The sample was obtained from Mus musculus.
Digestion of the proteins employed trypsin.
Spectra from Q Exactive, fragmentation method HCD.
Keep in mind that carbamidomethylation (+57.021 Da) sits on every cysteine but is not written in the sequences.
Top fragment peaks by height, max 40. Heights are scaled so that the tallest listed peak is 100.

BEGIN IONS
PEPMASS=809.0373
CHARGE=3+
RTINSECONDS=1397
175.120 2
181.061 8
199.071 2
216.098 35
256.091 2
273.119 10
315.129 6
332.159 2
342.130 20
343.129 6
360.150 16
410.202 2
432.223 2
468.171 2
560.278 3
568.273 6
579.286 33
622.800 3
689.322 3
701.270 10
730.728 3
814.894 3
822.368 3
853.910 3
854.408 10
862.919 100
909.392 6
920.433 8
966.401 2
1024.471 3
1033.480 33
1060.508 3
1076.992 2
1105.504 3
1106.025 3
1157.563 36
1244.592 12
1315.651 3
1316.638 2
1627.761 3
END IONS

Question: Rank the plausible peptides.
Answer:
1. SQGSPEDPPSQASPGSNK(gg)QQER - 99%

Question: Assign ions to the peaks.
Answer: 175.120 -> y1; 199.071 -> b2-17; 216.098 -> b2; 256.091 -> b3-17; 273.119 -> b3; 332.159 -> a4; 342.130 -> int. PED; 343.129 -> b4-17; 360.150 -> b4; 410.202 -> int. PPSQ; 432.223 -> y3; 560.278 -> y4; 568.273 -> int. PPSQAS; 579.286 -> y9(2+); 622.800 -> y10(2+); 701.270 -> b7; 853.910 -> y15-18(2+); 854.408 -> y15-17(2+); 862.919 -> y15(2+); 920.433 -> y16(2+); 1024.471 -> y18-18(2+); 1033.480 -> y18(2+); 1060.508 -> y8; 1076.992 -> y19(2+); 1105.504 -> y20(2+); 1157.563 -> y9; 1244.592 -> y10; 1315.651 -> y11; 1627.761 -> y14